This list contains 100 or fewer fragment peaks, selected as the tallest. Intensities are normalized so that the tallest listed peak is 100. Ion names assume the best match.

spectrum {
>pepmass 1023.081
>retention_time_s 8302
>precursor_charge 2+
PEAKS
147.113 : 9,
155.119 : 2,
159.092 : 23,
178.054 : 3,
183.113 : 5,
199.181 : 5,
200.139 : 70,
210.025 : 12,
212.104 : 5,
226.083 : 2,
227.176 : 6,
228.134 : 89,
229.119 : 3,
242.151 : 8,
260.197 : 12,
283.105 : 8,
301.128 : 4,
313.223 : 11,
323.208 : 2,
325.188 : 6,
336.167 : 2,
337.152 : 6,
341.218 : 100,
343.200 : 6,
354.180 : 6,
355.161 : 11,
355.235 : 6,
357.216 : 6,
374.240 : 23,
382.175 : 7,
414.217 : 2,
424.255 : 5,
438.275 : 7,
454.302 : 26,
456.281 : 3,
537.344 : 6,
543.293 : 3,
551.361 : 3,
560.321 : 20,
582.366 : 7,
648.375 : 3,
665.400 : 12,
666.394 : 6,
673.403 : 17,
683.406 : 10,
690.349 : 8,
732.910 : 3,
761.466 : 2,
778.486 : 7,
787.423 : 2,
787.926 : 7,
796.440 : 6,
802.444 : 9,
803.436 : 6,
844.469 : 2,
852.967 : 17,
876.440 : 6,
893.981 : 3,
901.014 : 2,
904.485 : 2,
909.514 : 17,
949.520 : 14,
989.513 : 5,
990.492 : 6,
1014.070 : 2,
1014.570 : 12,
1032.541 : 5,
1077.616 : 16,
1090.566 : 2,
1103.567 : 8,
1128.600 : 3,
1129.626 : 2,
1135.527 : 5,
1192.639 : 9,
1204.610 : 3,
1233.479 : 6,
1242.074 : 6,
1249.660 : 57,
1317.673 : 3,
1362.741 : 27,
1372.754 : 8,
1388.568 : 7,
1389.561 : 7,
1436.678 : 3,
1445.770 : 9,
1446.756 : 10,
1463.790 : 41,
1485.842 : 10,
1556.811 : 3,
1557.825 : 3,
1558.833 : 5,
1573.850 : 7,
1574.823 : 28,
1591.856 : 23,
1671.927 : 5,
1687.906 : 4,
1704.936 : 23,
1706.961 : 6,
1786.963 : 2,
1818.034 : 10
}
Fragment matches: 147.113 = y1+; 260.197 = y2+; 374.240 = y3+; 560.321 = y4+; 673.403 = y5+; 802.444 = y6+; 949.520 = y7+; 1077.616 = y8+; 1192.639 = y9+; 1249.660 = y10+; 1362.741 = y11+; 1463.790 = y12+; 1591.856 = y13+; 796.440 = y13++; 1704.936 = y14+; 852.967 = y14++; 1818.034 = y15+; 909.514 = y15++; 228.134 = b2+; 341.218 = b3+; 454.302 = b4+; 582.366 = b5+; 683.406 = b6+; 1372.754 = b12+; 1485.842 = b13+; 1671.927 = b14+; 357.216 = y3-NH3+; 543.293 = y4-NH3+; 1445.770 = y12-H2O+; 1446.756 = y12-NH3+; 1573.850 = y13-H2O+; 1574.823 = y13-NH3+; 787.423 = y13-H2O++; 787.926 = y13-NH3++; 1687.906 = y14-NH3+; 844.469 = y14-NH3++; 323.208 = b3-H2O+; 665.400 = b6-H2O+; 666.394 = b6-NH3+; 778.486 = b7-H2O+; 200.139 = a2+; 313.223 = a3+; 1014.070 = p-H2O++; 1014.570 = p-NH3++; 199.181 = int(IL-CO); 227.176 = int(IL); 242.151 = int(LQ); 301.128 = int(WN); 325.188 = int(LQT-H2O); 343.200 = int(LQT); 355.235 = int(LLQ); 414.217 = int(LWN); 456.281 = int(LLQT); 159.092 = imm. W
Best hit: NILLQTIGDKFELWNLK
P(correct): 90%
Competing matches: nothing close
Modified residues: none
Calculated mass: 2044.1357 Da
Bonds covered: 15 of 16
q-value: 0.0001
Neutral mass: 2044.147 Da
Stretches of unproven order: N1-I2

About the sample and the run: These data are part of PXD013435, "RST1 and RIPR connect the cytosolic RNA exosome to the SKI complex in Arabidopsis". In terms of species, the sample is from Arabidopsis thaliana. Recorded for this sample: strain: Col-0; material: flower buds. Cleaved with trypsin. The mass spectrometer used for acquisition was Q Exactive.